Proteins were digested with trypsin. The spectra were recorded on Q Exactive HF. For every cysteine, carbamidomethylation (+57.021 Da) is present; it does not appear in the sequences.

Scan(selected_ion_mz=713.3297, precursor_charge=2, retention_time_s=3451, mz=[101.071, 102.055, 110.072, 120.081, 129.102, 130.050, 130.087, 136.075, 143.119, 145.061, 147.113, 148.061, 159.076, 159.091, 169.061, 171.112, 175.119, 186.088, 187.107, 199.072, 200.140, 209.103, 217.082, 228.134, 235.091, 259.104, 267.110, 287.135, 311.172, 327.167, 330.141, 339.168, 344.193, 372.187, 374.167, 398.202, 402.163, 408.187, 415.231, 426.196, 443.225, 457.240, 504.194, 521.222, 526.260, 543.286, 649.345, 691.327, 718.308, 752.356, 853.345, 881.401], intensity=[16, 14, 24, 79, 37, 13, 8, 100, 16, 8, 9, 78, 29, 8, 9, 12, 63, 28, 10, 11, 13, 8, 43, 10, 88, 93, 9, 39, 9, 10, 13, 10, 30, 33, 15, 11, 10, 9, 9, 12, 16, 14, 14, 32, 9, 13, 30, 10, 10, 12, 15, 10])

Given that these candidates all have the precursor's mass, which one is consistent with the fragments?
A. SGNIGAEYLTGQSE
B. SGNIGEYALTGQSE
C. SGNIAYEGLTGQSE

The answer is C. For the b and y ions, the match counts are 6 for A, 6 for B and 8 for C.

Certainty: very high
Ions assigned: imm. Q (101.07) | imm. E (102.06) | y1-18 (130.05) | imm. Y (136.08) | internal-GL-28 (143.12) | b2 (145.06) | y1 (148.06) | internal-TG (159.08) | internal-GL (171.11) | internal-GQ (186.09) | internal-NI-28 (200.14) | y2-18 (217.08) | internal-NI (228.13) | y2 (235.09) | b3 (259.10) | internal-TGQ (287.14) | a4 (344.19) | b4 (372.19) | internal-TGQS (374.17) | y4-18 (402.16) | a5 (415.23) | b5-17 (426.20) | b5 (443.23) | y5-17 (504.19) | y5 (521.22) | y7 (691.33) | b7-17 (718.31)